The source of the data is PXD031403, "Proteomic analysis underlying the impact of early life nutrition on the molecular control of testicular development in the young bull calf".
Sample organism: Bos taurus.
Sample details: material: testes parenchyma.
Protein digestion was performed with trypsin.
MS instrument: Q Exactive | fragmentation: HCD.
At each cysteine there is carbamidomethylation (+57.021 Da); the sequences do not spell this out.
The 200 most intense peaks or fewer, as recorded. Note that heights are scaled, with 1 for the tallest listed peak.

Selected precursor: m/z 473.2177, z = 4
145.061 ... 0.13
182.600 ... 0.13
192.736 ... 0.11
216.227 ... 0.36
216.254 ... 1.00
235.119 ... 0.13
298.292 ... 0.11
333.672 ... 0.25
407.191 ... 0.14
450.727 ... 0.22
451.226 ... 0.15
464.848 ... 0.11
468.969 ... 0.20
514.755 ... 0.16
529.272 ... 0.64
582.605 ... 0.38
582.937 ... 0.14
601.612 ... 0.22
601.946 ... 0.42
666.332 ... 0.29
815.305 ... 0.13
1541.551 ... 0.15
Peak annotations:
ion	m/z
b2	145.06
int(PH)	235.12
y5^2	333.67
y7^2	450.73
y7^2 iso1	451.23
y9^2	514.76
y4	529.27
y15^3	582.61
y15^3 iso1	582.94
y16^3	601.61
y16^3 iso1	601.95
y5	666.33
Candidate: SGTERDDTGAPHHPQER - probable, 90%
PTMs: none
Formula: C75H116N28O30
Monoisotopic mass: 1888.8412 Da
Precursor error: +0.3 ppm
Explained intensity: 56%
Bond coverage: 6 of 16
Protein: HEAT repeat-containing protein 6 (HEATR6, E1BHR5)
Position in protein: 1116-1132
Observed mass: 1888.842 Da
Order not fixed by the main ion series: T3-T8, G9-A10, P11-H12, P14-R17